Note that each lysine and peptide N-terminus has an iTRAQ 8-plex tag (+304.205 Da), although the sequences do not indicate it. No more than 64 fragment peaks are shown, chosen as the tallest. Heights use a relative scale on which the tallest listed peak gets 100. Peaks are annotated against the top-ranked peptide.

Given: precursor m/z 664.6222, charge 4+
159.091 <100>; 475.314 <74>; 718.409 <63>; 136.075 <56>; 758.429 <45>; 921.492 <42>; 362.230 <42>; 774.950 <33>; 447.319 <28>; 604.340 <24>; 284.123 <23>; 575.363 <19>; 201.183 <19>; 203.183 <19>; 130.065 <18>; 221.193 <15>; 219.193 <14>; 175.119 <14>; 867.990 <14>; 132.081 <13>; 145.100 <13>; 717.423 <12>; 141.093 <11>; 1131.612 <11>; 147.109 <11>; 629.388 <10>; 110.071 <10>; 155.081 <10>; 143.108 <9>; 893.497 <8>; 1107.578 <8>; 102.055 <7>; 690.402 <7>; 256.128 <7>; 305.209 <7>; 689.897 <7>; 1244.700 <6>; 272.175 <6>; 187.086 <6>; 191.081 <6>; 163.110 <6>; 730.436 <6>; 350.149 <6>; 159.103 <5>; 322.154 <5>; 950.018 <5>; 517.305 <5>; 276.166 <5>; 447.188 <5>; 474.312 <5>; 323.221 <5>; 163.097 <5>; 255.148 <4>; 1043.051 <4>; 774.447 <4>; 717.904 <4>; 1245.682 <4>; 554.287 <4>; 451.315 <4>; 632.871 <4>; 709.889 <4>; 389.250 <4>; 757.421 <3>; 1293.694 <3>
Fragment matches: {"y1": 175.119, "y2": 276.166, "y3": 389.250, "y4": 517.305, "y5": 604.340, "y6": 717.423, "y7++": 575.363, "y8++": 632.871, "y9++": 689.897, "y10++": 718.409, "y11++": 774.950, "y12++": 867.990, "b1": 362.230, "b2": 475.314, "b4": 629.388, "b5": 758.429, "b6": 921.492, "b7": 1107.578, "y10-NH3++": 709.889, "a2": 447.319, "a5": 730.436, "a6": 893.497, "int(PG)": 155.081, "int(PGE)": 284.123, "int(YW-CO)": 322.154, "int(YW)": 350.149, "int(PGEY)": 447.188, "imm E": 102.055, "imm Y": 136.075, "imm W": 159.091, "cleaved tag": 305.209, "y9++ M+1": 690.402}
Candidate: GLPGEYWLGNDKISQLTR (near certain)
PTMs: only the fixed ones
Precursor mass error: -1.7 ppm
Measured neutral mass: 2654.460 Da
Residues the ladder does not order: P3-G4

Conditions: The sample: organism: Mus musculus; strain: C57BL/6; material: circulating small extracellular vesicles from blood; extract: ultracentrifugation-purified small extracellular vesicles, tryptic peptides; diet: control diet and high fat diet samples mixed (iTRAQ). Proteins were cut into peptides with trypsin. Spectrometer: Q Exactive.